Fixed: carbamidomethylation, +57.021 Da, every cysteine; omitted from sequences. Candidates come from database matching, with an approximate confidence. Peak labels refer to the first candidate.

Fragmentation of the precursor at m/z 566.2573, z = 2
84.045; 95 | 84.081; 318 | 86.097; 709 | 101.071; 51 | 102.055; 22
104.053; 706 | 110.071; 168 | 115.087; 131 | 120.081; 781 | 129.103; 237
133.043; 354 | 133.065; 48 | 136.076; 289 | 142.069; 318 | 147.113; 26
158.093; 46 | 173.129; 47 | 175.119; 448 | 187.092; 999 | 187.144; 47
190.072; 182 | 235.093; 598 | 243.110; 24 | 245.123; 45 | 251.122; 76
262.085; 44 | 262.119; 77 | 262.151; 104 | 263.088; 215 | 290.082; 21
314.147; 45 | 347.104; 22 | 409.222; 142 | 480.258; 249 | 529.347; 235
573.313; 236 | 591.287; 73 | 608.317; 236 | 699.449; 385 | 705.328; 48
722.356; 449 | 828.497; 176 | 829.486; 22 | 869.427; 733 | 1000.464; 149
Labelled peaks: 175.119 (y1); 262.151 (y2); 409.222 (y3); 480.258 (y4); 608.317 (y5); 722.356 (y6); 869.427 (y7); 1000.464 (y8); 263.088 (b2); 158.093 (y1-NH3); 245.123 (y2-NH3); 591.287 (y5-NH3); 705.328 (y6-NH3); 235.093 (a2); 243.110 (int NQ); 262.119 (int FN); 314.147 (int NQA); 84.045 (immonium Q-NH3); 101.071 (immonium Q); 104.053 (immonium M); 120.081 (immonium F)
Best match: MMFNQAFSR - 99%
Mods: none
Molecular formula: C49H74N14O13S2
Calculated mass: 1130.5001 Da
Error: -0.1 ppm
Intensity explained: 51%
Bonds covered: 8 of 8
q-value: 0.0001
Observed mass: 1130.500 Da
Residues whose order the peaks leave open: none

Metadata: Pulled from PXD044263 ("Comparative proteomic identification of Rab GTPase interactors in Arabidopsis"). The sample was obtained from Arabidopsis thaliana. The sample: strain: Col-0; material: roots; treatment: naphthyl acetic acid; dose: 5 µM; time: 3 days after treatment (17 days growth); medium: 0.3x Murashige and Skoog, 1% sucrose, liquid; extract: anti-GFP co-immunoprecipitation of crosslinked microsomes. Digestion protease: trypsin. The data come from Q Exactive.